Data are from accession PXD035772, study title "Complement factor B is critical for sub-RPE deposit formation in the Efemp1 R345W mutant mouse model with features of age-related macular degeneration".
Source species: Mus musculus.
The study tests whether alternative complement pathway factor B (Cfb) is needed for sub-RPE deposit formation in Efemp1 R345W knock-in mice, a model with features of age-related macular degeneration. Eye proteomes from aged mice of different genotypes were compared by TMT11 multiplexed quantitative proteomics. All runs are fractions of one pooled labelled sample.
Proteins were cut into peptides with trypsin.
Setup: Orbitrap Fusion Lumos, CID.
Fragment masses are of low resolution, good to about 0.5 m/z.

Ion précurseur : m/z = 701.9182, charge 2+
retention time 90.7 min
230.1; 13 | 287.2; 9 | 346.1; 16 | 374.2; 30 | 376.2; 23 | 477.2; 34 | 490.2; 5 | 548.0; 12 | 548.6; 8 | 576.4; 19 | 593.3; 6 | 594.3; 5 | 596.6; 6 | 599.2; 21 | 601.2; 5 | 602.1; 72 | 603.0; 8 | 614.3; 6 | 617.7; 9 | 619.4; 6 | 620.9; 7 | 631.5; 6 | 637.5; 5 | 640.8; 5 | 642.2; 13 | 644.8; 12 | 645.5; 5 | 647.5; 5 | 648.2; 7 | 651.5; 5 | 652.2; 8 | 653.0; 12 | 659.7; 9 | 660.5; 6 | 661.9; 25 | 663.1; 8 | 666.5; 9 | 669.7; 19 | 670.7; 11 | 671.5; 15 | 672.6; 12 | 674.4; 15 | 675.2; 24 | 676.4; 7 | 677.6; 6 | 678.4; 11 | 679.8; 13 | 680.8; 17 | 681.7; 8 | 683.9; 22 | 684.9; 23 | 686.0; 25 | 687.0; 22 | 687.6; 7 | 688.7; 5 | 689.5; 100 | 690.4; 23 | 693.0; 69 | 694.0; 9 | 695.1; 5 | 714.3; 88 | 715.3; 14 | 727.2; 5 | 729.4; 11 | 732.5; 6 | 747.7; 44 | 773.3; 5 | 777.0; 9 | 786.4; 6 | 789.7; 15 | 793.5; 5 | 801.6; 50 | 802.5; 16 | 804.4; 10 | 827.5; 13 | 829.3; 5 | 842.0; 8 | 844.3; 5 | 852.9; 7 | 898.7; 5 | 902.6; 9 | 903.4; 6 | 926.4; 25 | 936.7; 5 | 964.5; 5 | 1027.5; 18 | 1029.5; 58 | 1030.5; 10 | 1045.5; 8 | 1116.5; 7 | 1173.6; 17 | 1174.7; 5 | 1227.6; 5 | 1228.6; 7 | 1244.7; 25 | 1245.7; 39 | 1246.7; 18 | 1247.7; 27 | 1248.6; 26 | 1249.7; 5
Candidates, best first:
  [TMT6plex]-GSPQN[Deamidated]LVTK[TMT6plex] (99%)
PTMs: a TMT 6/10/11-plex tag on the N-terminus, deamidation on N5 and a TMT 6/10/11-plex tag on K9 | Elemental formula: C56[13C]8H109N13[15N]2O19 | Theoretical neutral mass: 1401.8233 Da | Precursor mass error: -1.1 ppm | Intensity explained: 38% | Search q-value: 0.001 | Protein's organism: Mus musculus
Fragment annotation:
287.2: b1
346.1: a2
374.2: b2
376.2: y1
477.2: y2
576.4: y3
599.2: b4
689.5: y4
690.4: y4 isotope
693.0: parent-H2O++
714.3: b5
715.3: b5 isotope
786.4: y5-H2O
804.4: y5
827.5: b6
926.4: b7
1027.5: b8
1029.5: y7
1030.5: y7 isotope
1116.5: y8